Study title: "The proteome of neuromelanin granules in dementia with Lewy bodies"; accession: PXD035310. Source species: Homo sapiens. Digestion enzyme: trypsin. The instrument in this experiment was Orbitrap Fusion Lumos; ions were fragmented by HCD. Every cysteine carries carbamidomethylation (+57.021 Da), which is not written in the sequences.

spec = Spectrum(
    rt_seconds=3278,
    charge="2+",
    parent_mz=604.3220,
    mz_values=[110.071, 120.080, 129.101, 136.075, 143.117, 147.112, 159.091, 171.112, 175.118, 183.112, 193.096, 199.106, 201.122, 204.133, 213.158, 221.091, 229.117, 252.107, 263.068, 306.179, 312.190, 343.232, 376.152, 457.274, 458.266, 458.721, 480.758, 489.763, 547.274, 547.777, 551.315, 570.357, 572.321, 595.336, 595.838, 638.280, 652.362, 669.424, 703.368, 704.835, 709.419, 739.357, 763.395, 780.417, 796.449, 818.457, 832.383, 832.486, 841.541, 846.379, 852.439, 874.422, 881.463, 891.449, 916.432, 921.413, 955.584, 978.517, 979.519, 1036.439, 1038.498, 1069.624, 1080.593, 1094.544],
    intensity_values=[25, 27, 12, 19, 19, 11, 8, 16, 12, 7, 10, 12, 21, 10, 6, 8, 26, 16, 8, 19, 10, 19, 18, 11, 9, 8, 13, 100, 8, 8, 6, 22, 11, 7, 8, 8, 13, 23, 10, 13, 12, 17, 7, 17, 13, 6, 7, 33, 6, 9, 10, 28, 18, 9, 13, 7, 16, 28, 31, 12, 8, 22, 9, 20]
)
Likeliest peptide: LDM[Oxidation]YVLNPVK - near certain, 99%
Modifications: oxidation on M3; Chemical formula: C55H90N12O16S; Theoretical neutral mass: 1206.6318 Da; Precursor mass error: -2.0 ppm; Bond coverage: 8 of 9; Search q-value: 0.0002; From protein: Microtubule-associated protein 1A (MAP1A, P78559); Location: 198-207; Neutral mass: 1206.629 Da
Interpreted peaks: 129.101 -> y1-H2O; 136.075 -> imm. Y; 147.112 -> y1; 201.122 -> a2; 229.117 -> b2; 343.232 -> y3; 376.152 -> b3; 457.274 -> y4; 547.777 -> y9^2; 570.357 -> y5; 572.321 -> prec-CH4SO^2; 638.280 -> b5; 669.424 -> y6; 832.486 -> y7; 979.519 -> y8; 1094.544 -> y9